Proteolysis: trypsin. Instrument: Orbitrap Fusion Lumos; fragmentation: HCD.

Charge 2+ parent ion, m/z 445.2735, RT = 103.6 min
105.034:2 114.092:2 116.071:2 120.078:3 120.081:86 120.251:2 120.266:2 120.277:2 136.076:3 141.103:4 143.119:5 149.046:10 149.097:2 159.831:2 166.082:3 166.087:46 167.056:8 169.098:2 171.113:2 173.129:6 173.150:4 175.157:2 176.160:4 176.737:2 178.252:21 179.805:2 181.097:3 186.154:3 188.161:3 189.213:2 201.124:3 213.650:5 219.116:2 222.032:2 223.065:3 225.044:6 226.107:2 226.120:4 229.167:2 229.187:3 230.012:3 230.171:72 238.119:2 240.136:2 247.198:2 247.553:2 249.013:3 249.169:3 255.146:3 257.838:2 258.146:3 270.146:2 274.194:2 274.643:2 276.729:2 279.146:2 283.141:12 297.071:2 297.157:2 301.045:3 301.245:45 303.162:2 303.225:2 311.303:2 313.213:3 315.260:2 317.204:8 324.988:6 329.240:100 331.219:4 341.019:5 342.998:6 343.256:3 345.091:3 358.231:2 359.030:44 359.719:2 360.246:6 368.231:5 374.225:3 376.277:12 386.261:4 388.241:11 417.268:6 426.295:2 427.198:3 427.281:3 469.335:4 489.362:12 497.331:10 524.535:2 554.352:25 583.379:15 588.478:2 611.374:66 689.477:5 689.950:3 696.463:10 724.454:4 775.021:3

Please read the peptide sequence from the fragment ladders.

The precursor has m/z 445.2735 and charge 2+, which gives a neutral mass of 888.532 Da.

Reading from the N-terminal end, the b series starts at a proton (1.007):
b1 329.240: +328.233 = V with the terminal +229.16
b2 426.295: +97.055 = P
b3 497.331: +71.036 = A
b4 554.352: +57.021 = G
b5 611.374: +57.022 = G
b6 724.454: +113.080 = L/I
What is left from the last b ion to MH+ less water: 147.08 = F

The matching peptide is [TMT6plex]-VPAGGLF; 888.527 Da is its calculated mass. These steps cannot tell L from I.

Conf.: 0.95
Assignments: 166.087 [y1] | 329.240 [b1] | 426.295 [b2] | 497.331 [b3] | 554.352 [b4] | 611.374 [b5] | 724.454 [b6] | 301.245 [a1] | 469.335 [a3] | 583.379 [a5] | 696.463 [a6] | 141.103 [internal-PA-CO] | 143.119 [internal-GL-CO] | 169.098 [internal-PA] | 171.113 [internal-GL] | 226.120 [internal-PAG] | 283.141 [internal-PAGG] | 120.081 [immonium F] | 230.171 [cleaved tag]